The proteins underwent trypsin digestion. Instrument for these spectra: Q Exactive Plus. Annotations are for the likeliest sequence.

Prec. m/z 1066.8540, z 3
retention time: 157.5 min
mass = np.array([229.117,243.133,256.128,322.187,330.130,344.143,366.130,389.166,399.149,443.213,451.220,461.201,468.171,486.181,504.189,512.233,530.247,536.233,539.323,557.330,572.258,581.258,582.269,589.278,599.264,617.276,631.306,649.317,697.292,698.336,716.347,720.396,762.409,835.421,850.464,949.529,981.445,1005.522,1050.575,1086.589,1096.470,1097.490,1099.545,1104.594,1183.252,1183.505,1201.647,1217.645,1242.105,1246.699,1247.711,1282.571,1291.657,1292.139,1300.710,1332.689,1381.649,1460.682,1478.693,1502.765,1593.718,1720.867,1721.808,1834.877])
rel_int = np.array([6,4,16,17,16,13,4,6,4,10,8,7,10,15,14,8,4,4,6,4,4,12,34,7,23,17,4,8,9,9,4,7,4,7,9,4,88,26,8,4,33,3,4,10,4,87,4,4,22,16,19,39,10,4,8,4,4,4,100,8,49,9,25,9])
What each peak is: 322.187 -> y2 +FR, 582.269 -> y4 +ME, 697.292 -> y5 +D, 981.445 -> y8 +GNL, 1096.470 -> y9 +N(+0.98), 1183.505 -> y10 +S, 1282.571 -> y11 +V, 1381.649 -> y12 +V, 1478.693 -> y13 +P, 1593.718 -> y14 +D, 1721.808 -> y15 +K, 1834.877 -> y16 +L, 1099.545 -> y19 2+ +YSL, 1242.105 -> y22 2+ +GID, 389.166 -> b4, 504.189 -> b5 +D, 617.276 -> b6 +L, 716.347 -> b7 +V, 1720.867 -> b16, 1460.682 -> y13-H2O, 256.128 -> b3-H2O, 486.181 -> b5-H2O, 599.264 -> b6-H2O, 698.336 -> b7-H2O, 589.278 -> a6, 229.117 -> internal DL, 330.130 -> internal VDD, 344.143 -> internal DDL, 366.130 -> internal DYS, 443.213 -> internal VDDL
Best hit: SSVDDLVGIDYSLLKDPVVSN(+0.98)GNLDMEFR (very strong)
PTMs: deamidation on N21
Molecular formula: C139H220N34O50S
Theoretical neutral mass: 3197.5438 Da
Error: -1.1 ppm
Share of listed intensity explained: 73%
Cleavages seen: 17 of 28
Measured neutral mass: 3197.540 Da
Order taken from the database: S1-D4, G8-D10, Y11-L13, G22-L24, M26-E27, F28-R29